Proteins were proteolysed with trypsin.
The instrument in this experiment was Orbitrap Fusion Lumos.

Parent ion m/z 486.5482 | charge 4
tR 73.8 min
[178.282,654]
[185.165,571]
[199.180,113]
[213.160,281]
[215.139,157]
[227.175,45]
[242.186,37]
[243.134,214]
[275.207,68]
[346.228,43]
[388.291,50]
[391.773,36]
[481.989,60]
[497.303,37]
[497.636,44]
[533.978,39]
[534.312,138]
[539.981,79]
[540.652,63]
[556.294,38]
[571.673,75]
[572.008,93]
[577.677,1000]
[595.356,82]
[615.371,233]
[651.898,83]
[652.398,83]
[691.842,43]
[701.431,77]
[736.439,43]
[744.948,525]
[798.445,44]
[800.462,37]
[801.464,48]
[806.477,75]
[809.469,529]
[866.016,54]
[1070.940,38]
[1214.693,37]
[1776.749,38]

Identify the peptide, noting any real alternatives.
VLLESVLRQVDGFVIKK (confident, 99%)

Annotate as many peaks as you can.
185.165	a2
199.180	int LL-CO
213.160	b2
215.139	int LE-CO
227.175	int LL
242.186	int IK
243.134	int LE
275.207	y2
346.228	y6²⁺
388.291	y3
539.981	y14³⁺
577.677	y15³⁺
595.356	y10²⁺
615.371	y16³⁺
651.898	y11²⁺
652.398	y11²⁺ 13C
701.431	y12²⁺
736.439	y13-NH3²⁺
744.948	y13²⁺
800.462	y14-H2O²⁺
806.477	y7
809.469	y14²⁺
866.016	y15²⁺

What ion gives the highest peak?
The peak at m/z 577.677 belongs to y15³⁺, i.e. the last 15 residues (LESVLRQVDGFVIKK), charge 3+.